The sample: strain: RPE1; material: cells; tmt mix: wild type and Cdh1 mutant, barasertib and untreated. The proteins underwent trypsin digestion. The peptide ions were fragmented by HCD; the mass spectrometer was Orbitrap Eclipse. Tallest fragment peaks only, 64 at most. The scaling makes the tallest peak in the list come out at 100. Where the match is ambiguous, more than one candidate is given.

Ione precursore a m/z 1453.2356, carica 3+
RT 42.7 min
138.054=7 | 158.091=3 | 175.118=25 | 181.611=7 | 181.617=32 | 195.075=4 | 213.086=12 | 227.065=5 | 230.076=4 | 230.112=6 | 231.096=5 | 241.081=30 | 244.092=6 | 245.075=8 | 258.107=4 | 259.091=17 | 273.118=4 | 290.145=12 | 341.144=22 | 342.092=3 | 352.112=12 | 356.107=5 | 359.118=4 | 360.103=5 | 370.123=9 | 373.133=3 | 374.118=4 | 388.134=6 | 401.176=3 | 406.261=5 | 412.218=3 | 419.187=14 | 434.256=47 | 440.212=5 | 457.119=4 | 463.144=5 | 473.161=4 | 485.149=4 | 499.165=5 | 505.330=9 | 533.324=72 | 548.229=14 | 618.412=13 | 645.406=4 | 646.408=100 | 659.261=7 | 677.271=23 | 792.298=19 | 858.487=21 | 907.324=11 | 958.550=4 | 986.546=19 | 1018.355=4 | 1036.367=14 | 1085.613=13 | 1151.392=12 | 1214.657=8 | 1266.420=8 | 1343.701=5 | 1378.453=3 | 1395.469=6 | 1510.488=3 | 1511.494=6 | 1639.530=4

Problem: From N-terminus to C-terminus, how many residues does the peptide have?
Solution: Its length is 33 residues.

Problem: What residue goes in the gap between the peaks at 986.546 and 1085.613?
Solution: Gap: 99.067 | Match: valine (V) | Residue mass: 99.068

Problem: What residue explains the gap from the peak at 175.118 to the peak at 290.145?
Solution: Peak-to-peak difference 115.027; matches aspartate (D), residue mass 115.027.

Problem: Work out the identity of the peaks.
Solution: y1 +R 175.118 | y2 +D 290.145 | y3 +E 419.187 | y4 +E 548.229 | y5 +E 677.271 | y6 +D 792.298 | y7 +D 907.324 | y8 +E 1036.367 | y9 +D 1151.392 | y10 +D 1266.420 | y11 +E 1395.469 | y12 +D 1510.488 | y13 +E 1639.530 | b1 +(tmtpro)-E 434.256 | b2 +V 533.324 | b3 +L 646.408 | b5 +PD 858.487 | b6 +Q 986.546 | b7 +V 1085.613 | b8 +E 1214.657 | b9 +E 1343.701 | y1-NH3 158.091 | y2-NH3 273.118 | y3-H2O 401.176 | y5-H2O 659.261 | y8-H2O 1018.355 | a1 406.261 | a2 505.330 | a3 618.412 | a6 958.550 | int PD 213.086 | int ED-H2O 227.065 | int ND 230.076 | int QE-CO 230.112 | int EE-CO 231.096 | int EE-H2O 241.081 | int DQ 244.092 | int ED 245.075 | int QE 258.107 | int EE 259.091 | int PDQ 341.144 | int DED-H2O 342.092 | int EED-H2O 356.107 | int END 359.118 | int DED 360.103 | int EEE-H2O 370.123 | int EEN 373.133 | int EED 374.118 | int EEE 388.134 | int PDQV 440.212 | int NDDQ 473.161 | y12 13C 1511.494

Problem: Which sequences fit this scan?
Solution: (tmtpro)-EVLPDQVEEEEENDDQEEEEEDEDDEDDEEEDR, 0.99

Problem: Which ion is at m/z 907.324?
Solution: The peak at m/z 907.324 belongs to y7, i.e. the last 7 residues (DDEEEDR), charge 1+.